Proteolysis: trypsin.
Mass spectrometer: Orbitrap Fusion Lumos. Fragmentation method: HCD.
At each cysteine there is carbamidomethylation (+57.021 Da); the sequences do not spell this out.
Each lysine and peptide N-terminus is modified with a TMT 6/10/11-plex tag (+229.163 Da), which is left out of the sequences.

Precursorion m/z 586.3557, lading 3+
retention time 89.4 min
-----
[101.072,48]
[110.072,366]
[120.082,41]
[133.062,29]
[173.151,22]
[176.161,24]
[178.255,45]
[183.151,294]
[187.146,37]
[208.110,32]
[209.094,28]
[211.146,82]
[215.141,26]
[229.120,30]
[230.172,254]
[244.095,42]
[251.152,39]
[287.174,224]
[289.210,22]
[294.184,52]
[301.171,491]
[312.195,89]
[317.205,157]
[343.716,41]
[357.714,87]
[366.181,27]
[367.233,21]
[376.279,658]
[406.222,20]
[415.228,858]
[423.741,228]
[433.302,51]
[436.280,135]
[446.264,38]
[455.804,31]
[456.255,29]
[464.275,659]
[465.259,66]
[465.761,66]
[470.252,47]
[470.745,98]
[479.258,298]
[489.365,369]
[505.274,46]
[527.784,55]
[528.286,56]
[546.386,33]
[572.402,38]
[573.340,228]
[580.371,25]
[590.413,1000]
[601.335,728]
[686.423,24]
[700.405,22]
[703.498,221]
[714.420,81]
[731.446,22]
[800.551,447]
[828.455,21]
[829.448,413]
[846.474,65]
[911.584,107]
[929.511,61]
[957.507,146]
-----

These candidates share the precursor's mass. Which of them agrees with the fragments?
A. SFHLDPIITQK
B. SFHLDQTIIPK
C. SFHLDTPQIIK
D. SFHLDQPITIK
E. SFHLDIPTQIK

Which one? D, SFHLDQPITIK.

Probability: 99%
Annotated peaks: 590.413 y3 | 415.228 b5 2+ | 601.335 b3 | 464.275 b2 | 376.279 y1 | 301.171 b3 2+ | 800.551 y5 | 829.448 b5 | 489.365 y2 | 110.072 immonium H | 479.258 b6 2+ | 183.151 internal PI-CO | 230.172 intact tag | 573.340 a3 | 703.498 y4 | 317.205 b1 | 957.507 b6 | 436.280 a2 | 911.584 y6-NH3 | 470.745 b6-NH3 2+ | 312.195 internal PIT | 357.714 b4 2+ | 211.146 internal PI | 714.420 b4 | 929.511 a6 | 528.286 b7 2+ isotope | 527.784 b7 2+ | 294.184 internal PIT-H2O | 101.072 immonium Q | 470.252 b6-H2O 2+ | 244.095 internal DQ | 120.082 immonium F | 251.152 internal HL | 446.264 b2-H2O | 572.402 y3-H2O | 187.146 internal IT-CO | 455.804 y6-H2O 2+ | 229.120 internal LD | 366.181 internal HLD | 215.141 internal IT | 686.423 a4 | 289.210 a1 | 406.222 b5-H2O 2+